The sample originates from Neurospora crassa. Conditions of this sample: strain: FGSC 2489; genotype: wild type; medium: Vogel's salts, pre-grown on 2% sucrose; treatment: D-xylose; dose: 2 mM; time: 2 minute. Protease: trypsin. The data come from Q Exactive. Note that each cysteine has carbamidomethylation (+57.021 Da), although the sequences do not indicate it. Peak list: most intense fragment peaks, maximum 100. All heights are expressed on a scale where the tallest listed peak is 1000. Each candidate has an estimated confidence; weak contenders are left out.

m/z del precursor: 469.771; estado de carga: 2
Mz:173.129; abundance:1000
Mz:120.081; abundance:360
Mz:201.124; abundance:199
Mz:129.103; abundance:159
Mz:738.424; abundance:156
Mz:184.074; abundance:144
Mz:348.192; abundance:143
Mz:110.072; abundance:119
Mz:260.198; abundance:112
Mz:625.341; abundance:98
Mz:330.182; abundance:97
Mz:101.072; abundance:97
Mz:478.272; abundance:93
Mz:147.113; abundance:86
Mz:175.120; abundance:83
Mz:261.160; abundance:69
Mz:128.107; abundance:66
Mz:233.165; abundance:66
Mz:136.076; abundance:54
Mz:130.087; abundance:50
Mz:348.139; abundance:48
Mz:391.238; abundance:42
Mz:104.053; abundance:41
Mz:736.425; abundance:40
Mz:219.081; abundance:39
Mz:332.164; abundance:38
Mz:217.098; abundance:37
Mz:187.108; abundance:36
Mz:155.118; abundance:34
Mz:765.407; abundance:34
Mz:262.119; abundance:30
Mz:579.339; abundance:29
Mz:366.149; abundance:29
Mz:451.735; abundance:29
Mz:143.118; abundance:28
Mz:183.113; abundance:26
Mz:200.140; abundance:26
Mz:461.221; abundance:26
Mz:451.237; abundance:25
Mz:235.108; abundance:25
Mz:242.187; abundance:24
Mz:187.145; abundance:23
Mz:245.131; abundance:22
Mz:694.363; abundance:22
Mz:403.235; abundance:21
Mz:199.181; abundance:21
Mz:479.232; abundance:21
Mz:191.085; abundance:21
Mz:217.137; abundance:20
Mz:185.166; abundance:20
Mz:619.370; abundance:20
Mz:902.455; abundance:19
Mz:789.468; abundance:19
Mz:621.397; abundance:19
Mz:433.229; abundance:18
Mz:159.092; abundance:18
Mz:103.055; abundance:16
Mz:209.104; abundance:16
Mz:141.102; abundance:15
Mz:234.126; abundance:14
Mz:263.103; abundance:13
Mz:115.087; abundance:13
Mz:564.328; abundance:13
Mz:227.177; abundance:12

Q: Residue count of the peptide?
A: It has 8 residues.

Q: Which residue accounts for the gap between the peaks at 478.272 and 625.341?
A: They sit 147.069 apart, and that matches phenylalanine (F) (residue mass 147.068).

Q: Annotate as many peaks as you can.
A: {"y1 +K": 147.11, "y2 +L": 260.20, "y3 +M": 391.24, "y4 +S": 478.27, "y5 +F": 625.34, "y6 +L": 738.42, "b2 +TV": 201.12, "y1-H2O": 129.10, "y1-NH3": 130.09, "y2-H2O": 242.19, "b2-H2O": 183.11, "a2": 173.13, "SM-CO internal": 191.09, "FS-H2O internal": 217.10, "ML-CO internal": 217.14, "SM internal": 219.08, "LF-CO internal": 233.17, "FS internal": 235.11, "ML internal": 245.13, "LF internal": 261.16, "LFS-H2O internal": 330.18, "SML internal": 332.16, "FSM-H2O internal": 348.14, "LFS internal": 348.19, "FSM internal": 366.15, "LFSM internal": 479.23, "M immonium": 104.05, "F immonium": 120.08}

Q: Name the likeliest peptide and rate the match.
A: {"TVLFSMLK": "99%"}

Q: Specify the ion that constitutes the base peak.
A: m/z 173.129: a2, the first 2 residues (TV), charge 1+, minus CO.

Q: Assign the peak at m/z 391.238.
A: m/z 391.238 corresponds to y3, i.e. the last 3 residues (MLK), charge 1+.